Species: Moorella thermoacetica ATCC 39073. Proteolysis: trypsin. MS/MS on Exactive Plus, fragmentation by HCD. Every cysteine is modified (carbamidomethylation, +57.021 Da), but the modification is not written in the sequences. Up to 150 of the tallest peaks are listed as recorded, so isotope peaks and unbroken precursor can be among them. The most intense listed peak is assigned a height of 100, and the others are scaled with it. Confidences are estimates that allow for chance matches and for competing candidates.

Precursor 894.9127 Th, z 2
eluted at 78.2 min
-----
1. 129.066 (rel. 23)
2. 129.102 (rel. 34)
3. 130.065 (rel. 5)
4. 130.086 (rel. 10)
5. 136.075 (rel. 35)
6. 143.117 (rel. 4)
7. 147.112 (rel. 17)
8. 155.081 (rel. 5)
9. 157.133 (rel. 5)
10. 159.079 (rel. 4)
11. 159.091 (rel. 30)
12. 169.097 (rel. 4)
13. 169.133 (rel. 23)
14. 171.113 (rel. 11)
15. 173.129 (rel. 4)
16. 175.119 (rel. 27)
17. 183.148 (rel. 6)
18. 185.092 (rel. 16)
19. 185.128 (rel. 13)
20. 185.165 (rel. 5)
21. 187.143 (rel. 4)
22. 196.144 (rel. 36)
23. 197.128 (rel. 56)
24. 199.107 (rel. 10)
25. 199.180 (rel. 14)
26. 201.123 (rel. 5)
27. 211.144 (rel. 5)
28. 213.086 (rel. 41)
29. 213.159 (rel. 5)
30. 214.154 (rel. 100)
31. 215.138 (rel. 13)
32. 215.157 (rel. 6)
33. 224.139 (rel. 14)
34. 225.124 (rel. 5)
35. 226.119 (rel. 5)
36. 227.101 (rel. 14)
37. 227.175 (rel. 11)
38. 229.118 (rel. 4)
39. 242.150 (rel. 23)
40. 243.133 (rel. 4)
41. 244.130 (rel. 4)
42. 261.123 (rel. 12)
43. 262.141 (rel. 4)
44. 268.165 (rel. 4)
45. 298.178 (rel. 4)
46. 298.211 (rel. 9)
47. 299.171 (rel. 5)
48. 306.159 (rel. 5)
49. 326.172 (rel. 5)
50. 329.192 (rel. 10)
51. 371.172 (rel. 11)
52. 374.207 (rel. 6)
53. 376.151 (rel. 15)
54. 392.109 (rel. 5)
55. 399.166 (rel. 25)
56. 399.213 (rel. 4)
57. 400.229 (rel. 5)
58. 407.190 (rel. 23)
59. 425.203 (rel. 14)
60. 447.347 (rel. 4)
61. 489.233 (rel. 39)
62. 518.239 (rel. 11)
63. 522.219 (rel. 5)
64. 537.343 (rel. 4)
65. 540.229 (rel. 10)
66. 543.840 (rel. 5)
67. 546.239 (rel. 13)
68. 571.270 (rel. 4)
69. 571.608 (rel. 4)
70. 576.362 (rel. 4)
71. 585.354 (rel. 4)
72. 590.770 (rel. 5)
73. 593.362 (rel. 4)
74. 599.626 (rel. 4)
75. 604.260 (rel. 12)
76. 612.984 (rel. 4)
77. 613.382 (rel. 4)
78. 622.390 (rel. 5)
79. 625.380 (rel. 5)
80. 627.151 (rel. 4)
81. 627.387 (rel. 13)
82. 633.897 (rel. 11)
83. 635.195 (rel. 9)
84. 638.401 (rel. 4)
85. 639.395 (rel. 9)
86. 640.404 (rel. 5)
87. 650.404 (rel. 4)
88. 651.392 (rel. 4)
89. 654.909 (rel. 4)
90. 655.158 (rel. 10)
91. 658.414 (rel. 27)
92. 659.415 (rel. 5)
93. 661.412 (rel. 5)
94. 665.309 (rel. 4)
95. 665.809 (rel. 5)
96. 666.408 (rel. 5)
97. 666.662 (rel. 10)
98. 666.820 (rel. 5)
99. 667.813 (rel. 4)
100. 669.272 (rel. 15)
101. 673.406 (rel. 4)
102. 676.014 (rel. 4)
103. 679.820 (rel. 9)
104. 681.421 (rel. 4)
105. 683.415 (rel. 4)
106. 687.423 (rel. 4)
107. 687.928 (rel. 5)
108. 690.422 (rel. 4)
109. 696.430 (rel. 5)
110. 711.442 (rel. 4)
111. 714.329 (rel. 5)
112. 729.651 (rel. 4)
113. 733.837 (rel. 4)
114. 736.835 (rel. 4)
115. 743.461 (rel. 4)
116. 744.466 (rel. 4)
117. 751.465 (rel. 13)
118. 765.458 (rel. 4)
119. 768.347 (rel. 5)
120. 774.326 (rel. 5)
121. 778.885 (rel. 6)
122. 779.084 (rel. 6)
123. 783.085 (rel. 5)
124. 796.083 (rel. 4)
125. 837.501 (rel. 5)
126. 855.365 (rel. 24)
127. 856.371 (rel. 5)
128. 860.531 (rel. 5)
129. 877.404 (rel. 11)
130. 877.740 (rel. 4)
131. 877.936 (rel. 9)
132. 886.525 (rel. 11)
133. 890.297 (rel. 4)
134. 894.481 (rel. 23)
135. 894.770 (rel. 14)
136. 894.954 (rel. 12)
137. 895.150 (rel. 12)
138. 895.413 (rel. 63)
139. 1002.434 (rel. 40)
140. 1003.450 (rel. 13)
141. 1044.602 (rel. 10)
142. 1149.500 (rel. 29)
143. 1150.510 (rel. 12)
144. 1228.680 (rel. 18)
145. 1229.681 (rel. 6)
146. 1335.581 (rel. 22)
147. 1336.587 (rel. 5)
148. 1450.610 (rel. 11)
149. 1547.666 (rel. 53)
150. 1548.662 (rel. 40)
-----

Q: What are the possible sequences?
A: {"QIPDWFFSVEDYDK": "confident"}

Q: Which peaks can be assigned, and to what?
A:
y1-H2O+	129.102
y1-NH3+	130.086
Imm-Y	136.075
y1+	147.112
Imm-W	159.091
a2+	214.154
a2+ isotope	215.157
b2-H2O+	224.139
b2-NH3+	225.124
b2+	242.150
y2-H2O+	244.130
y2+	262.141
int IPD	326.172
int PDW	399.166
y3-H2O+	407.190
y3+	425.203
y4-H2O+	522.219
y4+	540.229
y5+	669.272
y6+	768.347
y12++	774.326
y7+	855.365
y7+ isotope	856.371
y8+	1002.434
b8-H2O+	1003.450
y9+	1149.500
y9+ isotope	1150.510
y10+	1335.581
y10+ isotope	1336.587
y11+	1450.610
y12+	1547.666
y12+ isotope	1548.662

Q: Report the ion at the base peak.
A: Identity of m/z 214.154: a2+ - the first 2 residues (QI), charge 1+, minus CO.

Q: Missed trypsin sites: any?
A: None present.

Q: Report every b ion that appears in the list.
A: b2.

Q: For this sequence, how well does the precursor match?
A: Against the calculated m/z of 894.9094, the error is +3.7 ppm.